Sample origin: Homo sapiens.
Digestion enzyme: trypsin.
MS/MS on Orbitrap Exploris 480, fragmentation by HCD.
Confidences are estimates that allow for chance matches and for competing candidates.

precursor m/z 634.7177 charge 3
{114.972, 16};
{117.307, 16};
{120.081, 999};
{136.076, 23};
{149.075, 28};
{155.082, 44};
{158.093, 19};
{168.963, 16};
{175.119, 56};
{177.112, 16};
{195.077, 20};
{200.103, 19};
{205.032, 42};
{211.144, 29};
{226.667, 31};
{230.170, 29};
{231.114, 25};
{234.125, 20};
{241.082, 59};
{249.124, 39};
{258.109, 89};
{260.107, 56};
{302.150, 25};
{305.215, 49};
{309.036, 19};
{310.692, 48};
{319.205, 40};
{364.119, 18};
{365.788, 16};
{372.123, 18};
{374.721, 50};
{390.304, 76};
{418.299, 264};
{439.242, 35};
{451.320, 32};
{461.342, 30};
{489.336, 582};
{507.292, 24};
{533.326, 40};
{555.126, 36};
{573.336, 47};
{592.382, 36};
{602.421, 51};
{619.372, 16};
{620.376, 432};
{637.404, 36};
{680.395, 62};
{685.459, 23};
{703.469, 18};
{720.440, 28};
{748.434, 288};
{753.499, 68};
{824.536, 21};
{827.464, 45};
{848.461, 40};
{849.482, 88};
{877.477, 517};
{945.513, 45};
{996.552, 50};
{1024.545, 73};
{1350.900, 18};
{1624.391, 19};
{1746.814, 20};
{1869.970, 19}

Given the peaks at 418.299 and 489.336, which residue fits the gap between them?
The gap comes to 71.037. The residue that fits is alanine (A), residue mass 71.037.

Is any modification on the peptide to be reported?
Yes, record a TMTpro tag on the N-terminus and oxidation on M5.

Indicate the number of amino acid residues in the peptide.
Length: 15 residues.

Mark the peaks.
mz,ion
175.119,y1 +R
753.499,y7
824.536,y8 +A
418.299,b1 +(tmtpro)-L
489.336,b2 +A
602.421,b3 +L
703.469,b4 +T
158.093,y1-NH3
685.459,b4-H2O
390.304,a1
461.342,a2
364.119,int(TM(ox)D)
305.215,cleaved tag

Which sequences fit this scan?
  (tmtpro)-LALTM(ox)DLAPLLLAAR (prob. 99%)

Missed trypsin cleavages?
Missed sites: 0.

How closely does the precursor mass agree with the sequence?
Error -1.7 ppm vs. calculated m/z 634.7188.

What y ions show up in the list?
y1, y7 and y8.